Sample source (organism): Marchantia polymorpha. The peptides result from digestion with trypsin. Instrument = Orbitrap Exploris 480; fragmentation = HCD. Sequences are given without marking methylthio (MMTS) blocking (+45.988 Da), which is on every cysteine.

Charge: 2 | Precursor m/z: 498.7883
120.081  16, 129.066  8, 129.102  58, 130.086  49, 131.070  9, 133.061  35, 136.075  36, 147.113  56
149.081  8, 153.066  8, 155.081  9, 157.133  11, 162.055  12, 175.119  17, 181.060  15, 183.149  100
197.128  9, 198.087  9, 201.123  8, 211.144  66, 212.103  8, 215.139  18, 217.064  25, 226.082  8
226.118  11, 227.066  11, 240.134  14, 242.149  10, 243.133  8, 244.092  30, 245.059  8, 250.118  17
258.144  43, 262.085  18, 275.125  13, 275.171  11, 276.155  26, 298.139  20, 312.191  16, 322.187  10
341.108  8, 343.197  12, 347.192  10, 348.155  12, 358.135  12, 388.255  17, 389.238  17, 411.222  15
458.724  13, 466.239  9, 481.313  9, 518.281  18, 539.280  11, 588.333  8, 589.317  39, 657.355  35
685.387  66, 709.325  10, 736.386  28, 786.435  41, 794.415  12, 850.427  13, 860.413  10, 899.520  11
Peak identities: 183.149 [a2], 211.144 [b2], 685.387 [y6], 129.102 [y1-H2O], 147.113 [y1], 130.086 [y1-NH3], 258.144 [y2-NH3], 786.435 [y7], 298.139 [internal-PAE], 388.255 [y3], 312.191 [b3], 411.222 [internal-PAEL], 343.197 [y6++], 539.280 [internal-PAELQ], 275.171 [y2], 899.520 [y8], 588.333 [y5]
Peptide call: PLTPAELQK
Estimated probability: 0.99
Could also be: none in contention
Modifications: none
Chemical formula: C45H77N11O14
Monoisotopic mass: 995.5651 Da
Mass error: -3.1 ppm
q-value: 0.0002
From protein: Cation-transporting ATPase (AXG93_1200s1680, A0A176WM28)
Position in protein: 949-957
Order not shown by the fragments: A5-E6